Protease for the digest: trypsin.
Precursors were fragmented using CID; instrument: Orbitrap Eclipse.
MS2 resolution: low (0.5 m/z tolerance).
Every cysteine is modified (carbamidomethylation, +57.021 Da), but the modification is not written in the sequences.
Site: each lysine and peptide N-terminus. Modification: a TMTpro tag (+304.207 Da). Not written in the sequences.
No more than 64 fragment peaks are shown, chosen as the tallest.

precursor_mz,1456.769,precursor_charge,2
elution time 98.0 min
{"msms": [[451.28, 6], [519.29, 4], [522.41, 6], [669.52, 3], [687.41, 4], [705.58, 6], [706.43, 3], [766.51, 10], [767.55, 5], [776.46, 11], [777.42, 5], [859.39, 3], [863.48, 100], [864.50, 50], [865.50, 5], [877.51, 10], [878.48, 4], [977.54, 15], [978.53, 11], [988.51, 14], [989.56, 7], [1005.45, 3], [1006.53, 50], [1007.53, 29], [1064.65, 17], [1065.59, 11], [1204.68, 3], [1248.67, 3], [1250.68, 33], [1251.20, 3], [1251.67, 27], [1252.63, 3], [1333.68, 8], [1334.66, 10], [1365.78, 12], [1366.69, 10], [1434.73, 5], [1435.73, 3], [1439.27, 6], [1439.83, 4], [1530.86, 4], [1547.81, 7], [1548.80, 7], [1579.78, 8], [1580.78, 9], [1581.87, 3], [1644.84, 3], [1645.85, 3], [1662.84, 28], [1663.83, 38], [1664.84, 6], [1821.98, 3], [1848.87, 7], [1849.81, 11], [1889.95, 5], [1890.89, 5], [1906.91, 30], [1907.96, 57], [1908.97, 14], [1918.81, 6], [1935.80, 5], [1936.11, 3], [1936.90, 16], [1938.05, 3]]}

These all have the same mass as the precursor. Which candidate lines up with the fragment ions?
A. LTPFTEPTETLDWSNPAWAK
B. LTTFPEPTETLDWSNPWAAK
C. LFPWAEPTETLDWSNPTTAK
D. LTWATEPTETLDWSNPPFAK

LTWATEPTETLDWSNPPFAK, labeled D. b and y ions matched: 4 for A, 5 for B, 3 for C and 23 for D.

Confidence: secure
Ions assigned: {"y1": 451.28, "b2": 519.29, "y2": 522.41, "y3": 669.52, "b3-18": 687.41, "b3": 705.58, "b3 isotope": 706.43, "y4": 766.51, "y4 isotope": 767.55, "b4": 776.46, "b4 isotope": 777.42, "b5-18": 859.39, "y5": 863.48, "y5 isotope": 864.50, "b5": 877.51, "b5 isotope": 878.48, "y6": 977.54, "b6-18": 988.51, "b6": 1006.53, "b6 isotope": 1007.53, "y7": 1064.65, "y7 isotope": 1065.59, "b8": 1204.68, "y8": 1250.68, "b9": 1333.68, "y9": 1365.78, "y9 isotope": 1366.69, "b10": 1434.73, "b10 isotope": 1435.73, "b11": 1547.81, "b11 isotope": 1548.80, "y11": 1579.78, "y11 isotope": 1580.78, "b12-18": 1644.84, "b12": 1662.84, "b13": 1848.87, "y14-17": 1889.95, "y14-17 isotope": 1890.89, "y14": 1906.91, "a14": 1907.96, "b14": 1936.11}